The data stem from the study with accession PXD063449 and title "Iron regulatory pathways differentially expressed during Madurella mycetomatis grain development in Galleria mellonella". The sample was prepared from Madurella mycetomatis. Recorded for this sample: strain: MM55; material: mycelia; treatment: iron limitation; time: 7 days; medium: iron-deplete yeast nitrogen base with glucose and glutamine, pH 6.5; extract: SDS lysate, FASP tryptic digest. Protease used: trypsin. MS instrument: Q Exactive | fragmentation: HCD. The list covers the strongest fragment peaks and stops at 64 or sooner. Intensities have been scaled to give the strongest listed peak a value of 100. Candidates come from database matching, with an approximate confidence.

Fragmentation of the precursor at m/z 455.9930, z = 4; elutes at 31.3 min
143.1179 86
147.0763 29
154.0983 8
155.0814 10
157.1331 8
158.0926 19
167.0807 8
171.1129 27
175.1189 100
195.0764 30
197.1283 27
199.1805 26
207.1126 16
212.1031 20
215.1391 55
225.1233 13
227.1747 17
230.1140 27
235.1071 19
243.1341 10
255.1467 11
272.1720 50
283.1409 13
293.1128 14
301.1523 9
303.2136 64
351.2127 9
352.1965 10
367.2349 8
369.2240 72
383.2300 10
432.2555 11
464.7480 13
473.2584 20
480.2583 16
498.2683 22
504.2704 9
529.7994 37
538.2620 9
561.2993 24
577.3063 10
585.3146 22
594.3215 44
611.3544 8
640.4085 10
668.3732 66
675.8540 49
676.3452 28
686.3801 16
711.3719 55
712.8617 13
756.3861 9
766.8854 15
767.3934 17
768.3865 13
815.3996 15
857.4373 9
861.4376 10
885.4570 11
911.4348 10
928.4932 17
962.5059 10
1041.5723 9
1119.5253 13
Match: AVTQAYEILRDEEKR
ID confidence: very strong
Modifications: none
Calculated mass: 1819.9428 Da
Precursor mass error: +0.0 ppm
Matched intensity: 59%
Bonds covered: 10 of 14
Source protein: DnaJ protein xdj1 (MMYC01_207777, A0A175VW78)
Residues: 60-74
Species: Madurella mycetomatis
Neutral mass: 1819.943 Da
Order not fixed by the main ion series: A1-V2, T3-Q4, L9-D11
Annotated peaks: 143.1179 (a2), 158.0926 (y1-NH3), 171.1129 (b2), 175.1189 (y1), 199.1805 (int(IL-CO)), 207.1126 (int(AY-CO)), 212.1031 (int(TQ-H2O)), 215.1391 (int(EI-CO)), 225.1233 (int(EI-H2O)), 227.1747 (int(IL)), 230.1140 (int(TQ)), 235.1071 (int(AY)), 243.1341 (int(EI)), 283.1409 (int(TQA-H2O)), 293.1128 (int(YE)), 301.1523 (int(TQA)), 303.2136 (y2), 432.2555 (y3), 464.7480 (y7-NH3(2+)), 473.2584 (y7(2+)), 529.7994 (y8(2+)), 561.2993 (y4), 585.3146 (y9-H2O(2+)), 594.3215 (y9(2+)), 675.8540 (y10(2+)), 711.3719 (y11(2+)), 766.8854 (y12-NH3(2+)), 767.3934 (y12-NH3(2+) 13C), 815.3996 (y6-NH3), 1041.5723 (y8-NH3)